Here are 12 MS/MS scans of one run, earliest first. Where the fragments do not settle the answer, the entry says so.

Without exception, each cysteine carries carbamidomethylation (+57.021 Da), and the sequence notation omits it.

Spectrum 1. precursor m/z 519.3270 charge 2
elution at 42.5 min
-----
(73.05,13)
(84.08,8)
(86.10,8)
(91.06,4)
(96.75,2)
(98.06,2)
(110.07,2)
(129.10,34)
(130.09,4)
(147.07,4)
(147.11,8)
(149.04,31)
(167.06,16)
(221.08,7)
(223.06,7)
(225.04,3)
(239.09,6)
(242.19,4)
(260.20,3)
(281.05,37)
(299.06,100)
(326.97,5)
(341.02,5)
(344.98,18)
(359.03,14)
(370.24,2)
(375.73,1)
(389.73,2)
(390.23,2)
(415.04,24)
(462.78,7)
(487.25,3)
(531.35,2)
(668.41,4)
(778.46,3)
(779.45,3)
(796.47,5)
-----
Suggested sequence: IKQHASILK
Posterior probability: 0.90
Other possibilities: -
Mods: none
Cleavages seen: 6 of 8
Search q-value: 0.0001
Peak assignments:
  147.11 y1+
  260.20 y2+
  531.35 y5+
  668.41 y6+
  796.47 y7+
  462.78 y8++
  242.19 b2+
  370.24 b3+
  778.46 b7+
  389.73 b7++
  129.10 y1-H2O+
  130.09 y1-NH3+
  779.45 y7-NH3+
  390.23 y7-NH3++
  84.08 Imm-K-NH3
  86.10 Imm-L/I
  110.07 Imm-H

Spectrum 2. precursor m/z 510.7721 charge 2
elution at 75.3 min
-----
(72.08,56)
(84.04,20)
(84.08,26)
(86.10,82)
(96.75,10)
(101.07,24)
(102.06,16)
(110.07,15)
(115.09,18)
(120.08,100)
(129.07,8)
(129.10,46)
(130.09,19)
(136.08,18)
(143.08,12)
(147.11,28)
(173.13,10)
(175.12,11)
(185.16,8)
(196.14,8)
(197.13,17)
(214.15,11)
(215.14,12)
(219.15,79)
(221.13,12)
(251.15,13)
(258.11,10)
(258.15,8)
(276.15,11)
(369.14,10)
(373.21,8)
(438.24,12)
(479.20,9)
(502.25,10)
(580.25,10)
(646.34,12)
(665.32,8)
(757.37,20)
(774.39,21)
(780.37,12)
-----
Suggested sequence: FVQEQLEK
Posterior probability: 0.99
Other possibilities: -
Mods: none
Cleavages seen: 4 of 7
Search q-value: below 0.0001
Peak assignments:
  147.11 y1+
  276.15 y2+
  646.34 y5+
  774.39 y6+
  129.10 y1-H2O+
  130.09 y1-NH3+
  258.15 y2-H2O+
  757.37 y6-NH3+
  219.15 a2+
  502.25 p-NH3++
  258.11 internal QE
  72.08 Imm-V
  84.04 Imm-E-H2O
  84.08 Imm-K-NH3
  86.10 Imm-L/I
  101.07 Imm-Q
  102.06 Imm-E
  120.08 Imm-F

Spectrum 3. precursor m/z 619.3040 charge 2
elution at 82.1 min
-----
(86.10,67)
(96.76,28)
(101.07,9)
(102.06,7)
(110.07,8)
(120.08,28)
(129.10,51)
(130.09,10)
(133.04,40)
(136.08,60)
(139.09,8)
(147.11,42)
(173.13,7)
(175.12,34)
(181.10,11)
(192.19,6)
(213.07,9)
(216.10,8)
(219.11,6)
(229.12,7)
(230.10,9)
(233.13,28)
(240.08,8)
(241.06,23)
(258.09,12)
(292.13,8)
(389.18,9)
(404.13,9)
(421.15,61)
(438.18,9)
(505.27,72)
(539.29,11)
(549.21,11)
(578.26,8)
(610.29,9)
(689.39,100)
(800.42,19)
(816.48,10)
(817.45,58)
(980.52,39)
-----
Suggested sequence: CPYQAIGTATR
Posterior probability: 0.99
Other possibilities: -
Mods: only the fixed ones
Cleavages seen: 6 of 10
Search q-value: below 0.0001
Peak assignments:
  175.12 y1+
  505.27 y5+
  689.39 y7+
  817.45 y8+
  980.52 y9+
  539.29 y10++
  258.09 b2+
  421.15 b3+
  549.21 b4+
  800.42 y8-NH3+
  240.08 b2-H2O+
  133.04 a1+
  230.10 a2+
  292.13 internal YQ
  389.18 internal PYQ
  86.10 Imm-L/I
  101.07 Imm-Q
  136.08 Imm-Y

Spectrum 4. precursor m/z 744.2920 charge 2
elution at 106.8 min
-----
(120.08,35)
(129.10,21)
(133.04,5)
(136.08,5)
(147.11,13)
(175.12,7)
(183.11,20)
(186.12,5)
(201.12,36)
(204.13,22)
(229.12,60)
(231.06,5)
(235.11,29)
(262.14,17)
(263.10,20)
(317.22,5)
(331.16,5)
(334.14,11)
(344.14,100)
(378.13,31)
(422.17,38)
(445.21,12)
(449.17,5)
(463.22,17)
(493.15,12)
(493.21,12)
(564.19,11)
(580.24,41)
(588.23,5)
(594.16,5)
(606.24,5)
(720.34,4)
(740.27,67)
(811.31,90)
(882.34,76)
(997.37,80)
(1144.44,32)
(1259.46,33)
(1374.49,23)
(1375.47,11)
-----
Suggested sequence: IDDFDAACSACDK
Posterior probability: 0.99
Other possibilities: -
Mods: only the fixed ones
Cleavages seen: 12 of 12
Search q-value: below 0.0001
Peak assignments:
  147.11 y1+
  262.14 y2+
  422.17 y3+
  493.21 y4+
  580.24 y5+
  740.27 y6+
  811.31 y7+
  882.34 y8+
  997.37 y9+
  1144.44 y10+
  1259.46 y11+
  1374.49 y12+
  229.12 b2+
  344.14 b3+
  606.24 b5+
  129.10 y1-H2O+
  588.23 b5-H2O+
  201.12 a2+
  231.06 internal DD
  235.11 internal DF-CO
  263.10 internal DF
  334.14 internal FDA
  378.13 internal DDF
  449.17 internal DFDA
  493.15 internal DDFD
  120.08 Imm-F
  133.04 Imm-C(cam)

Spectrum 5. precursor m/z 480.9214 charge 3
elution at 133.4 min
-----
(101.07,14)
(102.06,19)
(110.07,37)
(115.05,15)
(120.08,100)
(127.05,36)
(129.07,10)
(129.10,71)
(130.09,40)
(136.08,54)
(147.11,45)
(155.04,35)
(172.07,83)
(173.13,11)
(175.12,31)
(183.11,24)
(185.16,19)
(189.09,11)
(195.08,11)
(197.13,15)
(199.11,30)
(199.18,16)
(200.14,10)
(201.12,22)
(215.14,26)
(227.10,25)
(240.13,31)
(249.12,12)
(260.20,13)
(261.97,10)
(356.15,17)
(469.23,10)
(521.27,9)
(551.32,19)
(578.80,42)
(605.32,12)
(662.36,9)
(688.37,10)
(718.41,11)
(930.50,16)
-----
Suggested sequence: GNIPEELHYQIK
Posterior probability: 0.99
Other possibilities: -
Mods: none
Cleavages seen: 7 of 11
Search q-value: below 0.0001
Peak assignments:
  147.11 y1+
  260.20 y2+
  551.32 y4+
  688.37 y5+
  930.50 y7+
  578.80 y9++
  172.07 b2+
  129.10 y1-H2O+
  130.09 y1-NH3+
  521.27 y8-H2O++
  155.04 b2-NH3+
  469.23 internal IPEE
  101.07 Imm-Q
  102.06 Imm-E
  110.07 Imm-H
  136.08 Imm-Y

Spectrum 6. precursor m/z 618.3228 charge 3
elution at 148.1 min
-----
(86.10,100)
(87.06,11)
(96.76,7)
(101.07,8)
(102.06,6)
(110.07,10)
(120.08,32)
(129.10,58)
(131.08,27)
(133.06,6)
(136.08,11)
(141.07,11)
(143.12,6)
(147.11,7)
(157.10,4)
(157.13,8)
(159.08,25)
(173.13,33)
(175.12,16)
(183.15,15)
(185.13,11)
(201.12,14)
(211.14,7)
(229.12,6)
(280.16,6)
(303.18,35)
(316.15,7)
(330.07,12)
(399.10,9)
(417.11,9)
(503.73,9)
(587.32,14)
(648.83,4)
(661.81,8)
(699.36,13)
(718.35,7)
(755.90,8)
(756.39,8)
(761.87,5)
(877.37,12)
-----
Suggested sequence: SASPLTLNNSHDINITR
Posterior probability: 0.90
Other possibilities: -
Mods: none
Cleavages seen: 5 of 16
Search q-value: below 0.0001
Peak assignments:
  175.12 y1+
  648.83 y11++
  699.36 y12++
  755.90 y13++
  159.08 b2+
  141.07 b2-H2O+
  131.08 a2+
  86.10 Imm-L/I
  87.06 Imm-N
  110.07 Imm-H

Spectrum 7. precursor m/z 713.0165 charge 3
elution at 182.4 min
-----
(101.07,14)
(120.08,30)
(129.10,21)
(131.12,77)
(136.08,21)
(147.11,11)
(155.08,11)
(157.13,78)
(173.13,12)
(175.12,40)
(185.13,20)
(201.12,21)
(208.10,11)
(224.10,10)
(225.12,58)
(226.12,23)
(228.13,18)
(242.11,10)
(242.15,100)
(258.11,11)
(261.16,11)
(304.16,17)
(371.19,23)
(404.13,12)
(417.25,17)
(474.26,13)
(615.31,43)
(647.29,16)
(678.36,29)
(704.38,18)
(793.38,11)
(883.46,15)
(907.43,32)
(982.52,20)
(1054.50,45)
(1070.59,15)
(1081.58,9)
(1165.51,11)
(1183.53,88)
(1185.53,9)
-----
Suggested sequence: AIDDEDAPQTVVAMNHIAAR
Posterior probability: 0.90
Other possibilities: -
Mods: none
Cleavages seen: 6 of 19
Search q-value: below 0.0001
Peak assignments:
  175.12 y1+
  883.46 y8+
  982.52 y9+
  1081.58 y10+
  704.38 y13++
  185.13 b2+
  157.13 a2+
  101.07 Imm-Q
Likely interfering peptide: LQEFNDNFIER [z=2] - b2+ 242.15, y2+ 304.16, b3+ 371.19, y3+ 417.25, y5+ 678.36, y6+ 793.38, y7+ 907.43, y8+ 1054.50, y9+ 1183.53

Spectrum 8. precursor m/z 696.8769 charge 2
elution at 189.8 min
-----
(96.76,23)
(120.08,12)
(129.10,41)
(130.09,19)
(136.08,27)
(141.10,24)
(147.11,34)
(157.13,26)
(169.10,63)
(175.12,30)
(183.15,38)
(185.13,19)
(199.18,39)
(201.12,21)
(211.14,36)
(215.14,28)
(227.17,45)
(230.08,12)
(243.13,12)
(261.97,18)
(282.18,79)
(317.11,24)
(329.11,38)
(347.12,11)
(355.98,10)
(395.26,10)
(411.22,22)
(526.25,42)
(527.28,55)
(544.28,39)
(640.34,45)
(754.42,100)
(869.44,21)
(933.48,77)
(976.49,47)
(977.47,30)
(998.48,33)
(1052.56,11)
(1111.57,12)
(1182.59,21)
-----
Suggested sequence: IPAIEDPLPNGTR
Posterior probability: 0.99
Other possibilities: -
Mods: none
Cleavages seen: 8 of 12
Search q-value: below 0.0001
Peak assignments:
  175.12 y1+
  544.28 y5+
  754.42 y7+
  869.44 y8+
  998.48 y9+
  1111.57 y10+
  1182.59 y11+
  640.34 y12++
  211.14 b2+
  282.18 b3+
  395.26 b4+
  183.15 a2+
  411.22 internal PAIE
  526.25 internal PAIED

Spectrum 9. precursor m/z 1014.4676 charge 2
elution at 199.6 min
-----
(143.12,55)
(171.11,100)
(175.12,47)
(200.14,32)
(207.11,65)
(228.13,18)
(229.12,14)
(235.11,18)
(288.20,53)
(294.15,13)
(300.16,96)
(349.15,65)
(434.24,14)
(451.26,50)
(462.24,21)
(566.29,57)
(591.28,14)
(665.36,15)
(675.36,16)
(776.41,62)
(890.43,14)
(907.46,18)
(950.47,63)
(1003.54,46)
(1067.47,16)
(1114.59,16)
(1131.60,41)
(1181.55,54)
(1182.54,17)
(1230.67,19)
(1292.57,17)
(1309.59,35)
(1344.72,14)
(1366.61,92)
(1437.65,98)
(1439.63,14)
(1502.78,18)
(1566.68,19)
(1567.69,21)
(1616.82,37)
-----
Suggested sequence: SFNLEAGQNCQNVDYLR
Posterior probability: 0.99
Other possibilities: -
Mods: only the fixed ones
Cleavages seen: 13 of 16
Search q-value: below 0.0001
Peak assignments:
  175.12 y1+
  288.20 y2+
  451.26 y3+
  566.29 y4+
  665.36 y5+
  907.46 y7+
  1181.55 y9+
  1309.59 y10+
  1366.61 y11+
  1437.65 y12+
  1566.68 y13+
  235.11 b2+
  349.15 b3+
  462.24 b4+
  591.28 b5+
  434.24 y3-NH3+
  890.43 y7-NH3+
  1292.57 y10-NH3+
  207.11 a2+
  200.14 internal NL-CO
  228.13 internal NL
  1567.69 y13+ isotope
Likely interfering peptide: AVEINGTNVQNLTTNDVVK [z=2] - b2+ 171.11, b3+ 300.16, y6+ 675.36, y7+ 776.41, y9+ 1003.54, y10+ 1131.60, y11+ 1230.67, y14+ 1502.78, y15+ 1616.82

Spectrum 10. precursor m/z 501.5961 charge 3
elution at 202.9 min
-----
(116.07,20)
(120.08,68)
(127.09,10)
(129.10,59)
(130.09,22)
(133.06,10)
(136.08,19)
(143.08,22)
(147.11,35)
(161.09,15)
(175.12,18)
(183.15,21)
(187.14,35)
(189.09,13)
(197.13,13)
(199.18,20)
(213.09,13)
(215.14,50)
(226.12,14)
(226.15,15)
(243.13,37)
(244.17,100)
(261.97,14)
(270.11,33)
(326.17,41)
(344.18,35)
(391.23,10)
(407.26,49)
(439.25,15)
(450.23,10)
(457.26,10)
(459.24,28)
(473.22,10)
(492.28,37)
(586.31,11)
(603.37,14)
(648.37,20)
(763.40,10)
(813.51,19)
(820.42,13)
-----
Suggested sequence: IETIEPGDGVTFPK
Posterior probability: 0.99
Other possibilities: -
Mods: none
Cleavages seen: 11 of 13
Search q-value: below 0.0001
Peak assignments:
  147.11 y1+
  244.17 y2+
  391.23 y3+
  492.28 y4+
  648.37 y6+
  763.40 y7+
  820.42 y8+
  459.24 y9++
  243.13 b2+
  344.18 b3+
  457.26 b4+
  586.31 b5+
  129.10 y1-H2O+
  130.09 y1-NH3+
  226.15 y2-H2O+
  450.23 y9-H2O++
  326.17 b3-H2O+
  439.25 b4-H2O+
  215.14 a2+
  270.11 internal PGD
  473.22 internal ETIE
  120.08 Imm-F

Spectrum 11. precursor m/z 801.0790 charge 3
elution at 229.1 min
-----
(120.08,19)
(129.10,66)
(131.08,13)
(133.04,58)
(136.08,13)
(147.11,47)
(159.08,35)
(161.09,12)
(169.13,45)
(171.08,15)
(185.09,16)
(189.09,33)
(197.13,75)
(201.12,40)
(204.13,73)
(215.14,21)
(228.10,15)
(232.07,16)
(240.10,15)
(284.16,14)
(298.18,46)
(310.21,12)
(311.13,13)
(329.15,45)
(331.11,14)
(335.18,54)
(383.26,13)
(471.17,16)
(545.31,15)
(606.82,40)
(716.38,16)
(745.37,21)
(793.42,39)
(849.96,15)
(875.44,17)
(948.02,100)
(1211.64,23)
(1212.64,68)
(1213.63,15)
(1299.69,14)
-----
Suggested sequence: ASSTCPVILENVRVPESNIMGK
Posterior probability: 0.90
Other possibilities: -
Mods: only the fixed ones
Cleavages seen: 7 of 21
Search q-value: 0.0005
Peak assignments:
  147.11 y1+
  204.13 y2+
  335.18 y3+
  793.42 y14++
  849.96 y15++
  948.02 y17++
  159.08 b2+
  129.10 y1-H2O+
  1212.64 y11-NH3+
  606.82 y11-NH3++
  228.10 b3-H2O+
  329.15 b4-H2O+
  131.08 a2+
  161.09 internal ST-CO
  169.13 internal PV-CO
  171.08 internal ST-H2O
  189.09 internal ST
  197.13 internal PV
  310.21 internal PVI
  133.04 Imm-C(cam)

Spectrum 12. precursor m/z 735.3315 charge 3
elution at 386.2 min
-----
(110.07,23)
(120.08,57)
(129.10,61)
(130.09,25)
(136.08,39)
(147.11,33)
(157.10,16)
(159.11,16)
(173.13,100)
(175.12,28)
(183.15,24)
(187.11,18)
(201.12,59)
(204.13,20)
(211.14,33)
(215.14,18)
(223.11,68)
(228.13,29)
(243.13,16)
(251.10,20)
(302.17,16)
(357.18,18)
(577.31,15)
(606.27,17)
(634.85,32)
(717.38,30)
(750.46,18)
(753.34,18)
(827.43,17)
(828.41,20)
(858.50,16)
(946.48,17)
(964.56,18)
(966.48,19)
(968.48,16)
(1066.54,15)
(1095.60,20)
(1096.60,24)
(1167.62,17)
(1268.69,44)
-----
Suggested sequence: SYADIASILADTDDFSDEQK
Posterior probability: 0.60
Other possibilities: -
Peak assignments:
  147.11 y1+
  606.27 y5+
  753.34 y6+
  251.10 b2+
  129.10 y1-H2O+
  130.09 y1-NH3+
  223.11 a2+
  120.08 Imm-F
  136.08 Imm-Y

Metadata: Species: Trichoplax sp. H2. Digestion enzyme: trypsin. Instrument and fragmentation method: Q Exactive, HCD.